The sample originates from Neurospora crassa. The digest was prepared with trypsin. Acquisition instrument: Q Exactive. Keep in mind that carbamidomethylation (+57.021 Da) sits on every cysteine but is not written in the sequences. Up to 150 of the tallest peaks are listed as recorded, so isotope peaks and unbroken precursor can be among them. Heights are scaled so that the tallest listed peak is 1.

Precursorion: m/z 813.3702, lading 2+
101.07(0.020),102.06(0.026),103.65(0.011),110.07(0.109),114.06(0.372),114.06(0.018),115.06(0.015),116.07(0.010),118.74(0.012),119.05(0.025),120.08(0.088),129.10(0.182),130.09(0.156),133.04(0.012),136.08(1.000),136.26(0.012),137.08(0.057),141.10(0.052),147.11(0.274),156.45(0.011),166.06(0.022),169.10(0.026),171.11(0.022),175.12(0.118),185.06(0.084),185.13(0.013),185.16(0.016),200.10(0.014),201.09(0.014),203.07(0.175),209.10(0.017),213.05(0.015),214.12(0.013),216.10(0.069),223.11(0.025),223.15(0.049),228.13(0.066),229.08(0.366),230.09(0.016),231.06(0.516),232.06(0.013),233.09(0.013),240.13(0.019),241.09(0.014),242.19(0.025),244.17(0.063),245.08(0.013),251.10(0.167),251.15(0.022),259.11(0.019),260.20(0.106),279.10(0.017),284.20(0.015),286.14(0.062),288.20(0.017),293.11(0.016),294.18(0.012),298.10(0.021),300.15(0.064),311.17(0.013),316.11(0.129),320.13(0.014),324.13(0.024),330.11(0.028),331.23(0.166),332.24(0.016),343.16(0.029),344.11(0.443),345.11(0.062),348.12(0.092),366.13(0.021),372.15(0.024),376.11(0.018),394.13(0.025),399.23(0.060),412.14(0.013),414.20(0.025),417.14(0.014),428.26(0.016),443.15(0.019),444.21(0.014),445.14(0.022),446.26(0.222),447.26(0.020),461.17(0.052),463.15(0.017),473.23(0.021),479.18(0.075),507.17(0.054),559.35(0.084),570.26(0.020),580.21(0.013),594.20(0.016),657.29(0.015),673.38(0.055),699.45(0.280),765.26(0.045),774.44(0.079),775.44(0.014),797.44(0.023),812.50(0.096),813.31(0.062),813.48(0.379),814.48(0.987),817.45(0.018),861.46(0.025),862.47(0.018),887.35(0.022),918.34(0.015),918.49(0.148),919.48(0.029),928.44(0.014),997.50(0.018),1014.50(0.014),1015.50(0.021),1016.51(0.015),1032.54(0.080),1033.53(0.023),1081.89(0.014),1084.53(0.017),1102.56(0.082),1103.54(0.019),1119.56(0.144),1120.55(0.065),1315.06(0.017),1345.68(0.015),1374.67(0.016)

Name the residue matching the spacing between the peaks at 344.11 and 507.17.
Measured gap 163.06 versus residue mass 163.06: a match to tyrosine (Y).

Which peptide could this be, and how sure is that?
{"(+42.01)-ADDYSNGSTNLDALK": "99%"}

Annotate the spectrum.
b1 at 114.06, b1 M+1 at 115.06, y1-H2O at 129.10, y1-NH3 at 130.09, Imm-Y at 136.08, Imm-Y M+1 at 137.08, y1 at 147.11, int(AL) at 185.13, a2 at 201.09, int(DD-CO) at 203.07, int(TN) at 216.10, int(YS-CO) at 223.11, int(NL) at 228.13, b2 at 229.08, b2 M+1 at 230.09, int(DD) at 231.06, int(DD) M+1 at 232.06, int(YS-H2O) at 233.09, int(SNG-H2O) at 241.09, y2-H2O at 242.19, int(YS) at 251.10, int(SNG) at 259.11, y2 at 260.20, int(DY) at 279.10, int(LDA) at 300.15, a3 at 316.11, y3 at 331.23, y3 M+1 at 332.24, int(NLD) at 343.16, b3 at 344.11, b3 M+1 at 345.11, int(DYS-H2O) at 348.12, int(DYS) at 366.13, y4-H2O at 428.26, int(TNLD) at 444.21, y4 at 446.26, y4 M+1 at 447.26, a4 at 479.18, b4 at 507.17, y5 at 559.35, b5 at 594.20, y6 at 673.38, b7 at 765.26, y7 at 774.44, y7 M+1 at 775.44, y8 at 861.46, y9 at 918.49, y10-NH3 at 1015.50, y10-NH3 M+1 at 1016.51, y10 at 1032.54, y11-NH3 at 1102.56, y11 at 1119.56

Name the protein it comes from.
Reticulon-like protein (NCU06361, V5ING7), residues 2 to 16.

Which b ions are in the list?
b1, b2, b3, b4, b5 and b7.

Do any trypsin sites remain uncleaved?
No site was missed.

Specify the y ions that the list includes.
y1, y2, y3, y4, y5, y6, y7, y8, y9, y10 and y11.